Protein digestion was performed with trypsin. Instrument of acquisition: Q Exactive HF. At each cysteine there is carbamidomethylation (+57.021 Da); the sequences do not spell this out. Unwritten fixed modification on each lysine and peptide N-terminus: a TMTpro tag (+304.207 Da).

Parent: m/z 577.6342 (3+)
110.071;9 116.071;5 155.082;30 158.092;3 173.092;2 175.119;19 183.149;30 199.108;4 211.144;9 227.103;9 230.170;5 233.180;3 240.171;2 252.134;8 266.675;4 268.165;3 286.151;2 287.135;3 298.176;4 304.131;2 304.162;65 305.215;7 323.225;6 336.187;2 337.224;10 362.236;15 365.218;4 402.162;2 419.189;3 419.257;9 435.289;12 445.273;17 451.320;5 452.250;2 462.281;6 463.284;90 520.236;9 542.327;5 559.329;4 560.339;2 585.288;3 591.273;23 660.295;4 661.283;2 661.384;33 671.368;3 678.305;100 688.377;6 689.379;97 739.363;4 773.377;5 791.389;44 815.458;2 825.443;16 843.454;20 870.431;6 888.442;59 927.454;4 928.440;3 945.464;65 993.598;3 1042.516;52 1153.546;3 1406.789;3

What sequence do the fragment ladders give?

Precursor (3+) at m/z 577.6342: neutral mass 1729.881 Da.

y ladder, starting at 19.018 for water plus a proton, read from the C-terminus:
y1 175.119: +156.101 = R
y2 304.162: +129.043 = E
y3 419.189: +115.027 = D
y4 520.236: +101.047 = T
y5 591.273: +71.037 = A
y6 678.305: +87.032 = S
y7 791.389: +113.084 = L/I
y8 888.442: +97.053 = P
y9 945.464: +57.022 = G
y10 1042.516: +97.052 = P
From the last y ion to the whole peptide (MH+): 688.37 = an open gap

The b ions, taken from the N-terminus, build up from a proton (1.007):
b1 362.236: +361.229 = G with the terminal +304.21
b2 463.284: +101.048 = T
b3 560.339: +97.055 = P
b4 689.379: +129.040 = E
b6 843.454: +154.075 = a gap that fits G + P (order open)

matched_peptide = GTPEPGPLSATDER; calculated_mass = 1729.881 Da. The mass differences alone cannot distinguish L from I.

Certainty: confident, 99%
Fragment matches: {"678.31": "y6", "689.38": "b4", "463.28": "b2", "304.16": "y2", "945.46": "y9", "888.44": "y8", "1042.52": "y10", "791.39": "y7", "661.38": "a4", "183.15": "internal PL-CO", "155.08": "internal PG", "591.27": "y5", "843.45": "b6", "175.12": "y1", "445.27": "b2-H2O", "825.44": "b6-H2O", "362.24": "b1", "435.29": "a2", "227.10": "internal PE", "211.14": "internal PL", "520.24": "y4", "252.13": "internal PGP", "305.22": "cleaved tag", "870.43": "y8-H2O", "542.33": "b3-H2O", "773.38": "y7-H2O", "660.30": "y6-H2O", "199.11": "internal TP", "365.22": "internal PGPL", "298.18": "internal PLS", "927.45": "y9-H2O", "287.14": "y2-NH3", "671.37": "b4-H2O", "419.19": "y3", "1153.55": "y11-H2O", "585.29": "internal PLSATD", "158.09": "y1-NH3", "928.44": "y9-NH3", "268.17": "internal GPL", "402.16": "y3-NH3", "286.15": "y2-H2O", "661.28": "y6-NH3", "560.34": "b3", "173.09": "internal AT", "815.46": "a6", "452.25": "internal PGPLS"}